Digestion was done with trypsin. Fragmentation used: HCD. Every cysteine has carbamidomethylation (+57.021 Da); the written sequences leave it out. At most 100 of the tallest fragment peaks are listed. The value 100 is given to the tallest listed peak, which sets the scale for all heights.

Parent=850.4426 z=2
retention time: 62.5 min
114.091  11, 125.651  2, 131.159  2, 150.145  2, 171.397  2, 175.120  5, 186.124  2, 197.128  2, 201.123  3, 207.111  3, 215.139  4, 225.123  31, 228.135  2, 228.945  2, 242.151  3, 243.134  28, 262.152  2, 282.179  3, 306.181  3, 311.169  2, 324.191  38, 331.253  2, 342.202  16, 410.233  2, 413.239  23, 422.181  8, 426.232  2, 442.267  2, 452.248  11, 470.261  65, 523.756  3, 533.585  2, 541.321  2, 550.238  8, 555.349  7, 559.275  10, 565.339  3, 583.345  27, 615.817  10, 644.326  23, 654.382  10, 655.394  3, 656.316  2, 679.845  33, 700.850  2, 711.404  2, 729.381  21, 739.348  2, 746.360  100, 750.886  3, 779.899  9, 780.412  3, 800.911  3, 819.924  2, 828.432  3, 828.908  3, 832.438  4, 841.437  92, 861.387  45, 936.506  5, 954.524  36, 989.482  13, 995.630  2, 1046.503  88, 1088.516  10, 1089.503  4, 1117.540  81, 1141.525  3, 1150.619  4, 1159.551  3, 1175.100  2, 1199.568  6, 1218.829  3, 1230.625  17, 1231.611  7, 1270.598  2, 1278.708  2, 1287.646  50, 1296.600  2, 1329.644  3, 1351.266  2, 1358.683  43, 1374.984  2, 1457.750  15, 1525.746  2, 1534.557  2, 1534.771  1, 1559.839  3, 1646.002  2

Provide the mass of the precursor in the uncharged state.
1698.871 Da [(m/z − 1.00728) × 2].

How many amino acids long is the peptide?
The peptide has 16 residues.

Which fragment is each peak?
ion	m/z
y1	175.120
y2	262.152
y3	422.181
y4	550.238
y6	746.360
y7	861.387
y8	989.482
y9	1046.503
y9++	523.756
y10	1117.540
y10++	559.275
y11	1230.625
y11++	615.817
y12	1287.646
y12++	644.326
y13	1358.683
y13++	679.845
y14	1457.750
y14++	729.381
y15++	779.899
b2	243.134
b3	342.202
b4	413.239
b5	470.261
b6	583.345
b7	654.382
b8	711.404
b10	954.524
b13	1278.708
b2-H2O	225.123
b3-H2O	324.191
b5-H2O	452.248
b6-H2O	565.339
b10-H2O	936.506
a1	114.091
a2	215.139
a5	442.267
a6	555.349
prec-H2O++	841.437
GK internal	186.124
PV internal	197.128
TV internal	201.123
VQ internal	228.135
AGL internal	242.151

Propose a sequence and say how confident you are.
(+42.01)-VTVAGLAGKDPVQCSR
ID confidence: almost certain, 99%

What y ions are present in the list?
y1, y2, y3, y4, y6, y7, y8, y9, y10, y11, y12, y13, y14 and y15.

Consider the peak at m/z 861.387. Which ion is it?
For m/z 861.387, the assignment is y7: the last 7 residues (DPVQCSR), charge 1+.